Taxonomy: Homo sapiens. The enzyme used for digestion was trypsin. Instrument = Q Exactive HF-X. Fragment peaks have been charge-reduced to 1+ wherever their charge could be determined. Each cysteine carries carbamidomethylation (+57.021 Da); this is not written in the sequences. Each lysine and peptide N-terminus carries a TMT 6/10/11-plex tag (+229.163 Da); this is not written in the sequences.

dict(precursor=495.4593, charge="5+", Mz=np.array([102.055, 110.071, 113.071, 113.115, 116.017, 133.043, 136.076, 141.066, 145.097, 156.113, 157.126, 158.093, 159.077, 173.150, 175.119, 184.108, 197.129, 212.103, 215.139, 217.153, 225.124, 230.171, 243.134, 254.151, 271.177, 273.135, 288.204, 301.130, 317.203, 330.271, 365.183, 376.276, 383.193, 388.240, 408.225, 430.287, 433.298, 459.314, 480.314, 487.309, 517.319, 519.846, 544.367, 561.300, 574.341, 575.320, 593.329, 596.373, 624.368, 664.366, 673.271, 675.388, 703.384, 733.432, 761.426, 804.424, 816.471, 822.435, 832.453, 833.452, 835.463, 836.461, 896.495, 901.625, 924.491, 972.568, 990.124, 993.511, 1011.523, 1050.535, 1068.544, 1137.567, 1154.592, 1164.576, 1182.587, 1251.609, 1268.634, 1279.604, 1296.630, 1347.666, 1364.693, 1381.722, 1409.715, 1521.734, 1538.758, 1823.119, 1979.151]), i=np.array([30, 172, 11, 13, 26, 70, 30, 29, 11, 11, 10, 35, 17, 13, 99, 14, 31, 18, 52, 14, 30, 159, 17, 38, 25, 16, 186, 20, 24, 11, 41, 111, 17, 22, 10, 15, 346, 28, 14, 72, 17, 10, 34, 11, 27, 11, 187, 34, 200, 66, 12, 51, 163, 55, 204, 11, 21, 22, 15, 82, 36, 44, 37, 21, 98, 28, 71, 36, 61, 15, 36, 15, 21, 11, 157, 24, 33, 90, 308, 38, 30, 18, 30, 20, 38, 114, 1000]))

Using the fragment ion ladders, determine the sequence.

The precursor at m/z 495.4593, charge 5+, has a neutral mass of 2472.260 Da.

y ions read from the C-terminal end; the starting point is water plus a proton (19.018):
y1 376.276: +357.258 = K(+229.16)
y2 433.298: +57.022 = G
y3 593.329: +160.031 = C(+57.02)
y4 664.366: +71.037 = A
y6 822.435: +158.069 = a mass that would fit A + S, or G + T
What is left from the last y ion to MH+: 1650.83 = a stretch that the mass alone does not identify

Start at 1.007 (a proton) and follow the b series from the N-terminus:
b2 388.240: +387.233 = a mass that would fit A + S, or G + T, after taking off the terminal +229.16
b3 487.309: +99.069 = V
b4 624.368: +137.059 = H
b5 761.426: +137.058 = H
b6 924.491: +163.065 = Y
b7 1011.523: +87.032 = S
b8 1068.544: +57.021 = G
b9 1182.587: +114.043 = N
b10 1296.630: +114.043 = N
b11 1409.715: +113.085 = L/I
b12 1538.758: +129.043 = E

Between the cleavages of b 1538.758 and y 822.435, by the precursor mass: 113.08 = L/I

The steps fix <387.233>VHHYSGNNLEL<158.069>ACGK, where a mass stands for residues that they leave open. L = Leu or Ile.

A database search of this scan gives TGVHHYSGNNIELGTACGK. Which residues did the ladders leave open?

- (+229.16)-TG: calculated 387.232, observed 387.233
- GT: calculated 158.069, observed 158.069
The whole peptide comes to 2472.259 Da, against 2472.260 measured.

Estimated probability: 99%
Assigned peaks: 102.055 [imm E]; 110.071 [imm H]; 133.043 [imm C(cam)]; 136.076 [imm Y]; 141.066 [internal GT-H2O]; 159.077 [internal GT]; 215.139 [internal IE-CO]; 217.153 [y2(2+)]; 225.124 [internal IE-H2O]; 230.171 [cleaved tag]; 243.134 [internal IE]; 273.135 [internal HY-CO]; 301.130 [internal HY]; 376.276 [y1]; 388.240 [b2]; 433.298 [y2]; 459.314 [a3]; 487.309 [b3]; 575.320 [y3-H2O]; 593.329 [y3]; 596.373 [a4]; 624.368 [b4]; 664.366 [y4]; 733.432 [a5]; 761.426 [b5]; 804.424 [y6-H2O]; 822.435 [y6]; 896.495 [a6]; 924.491 [b6]; 993.511 [b7-H2O]; 1011.523 [b7]; 1050.535 [b8-H2O]; 1068.544 [b8]; 1154.592 [a9]; 1164.576 [b9-H2O]; 1182.587 [b9]; 1268.634 [a10]; 1279.604 [b10-NH3]; 1296.630 [b10]; 1381.722 [a11]; 1409.715 [b11]; 1521.734 [b12-NH3]; 1538.758 [b12]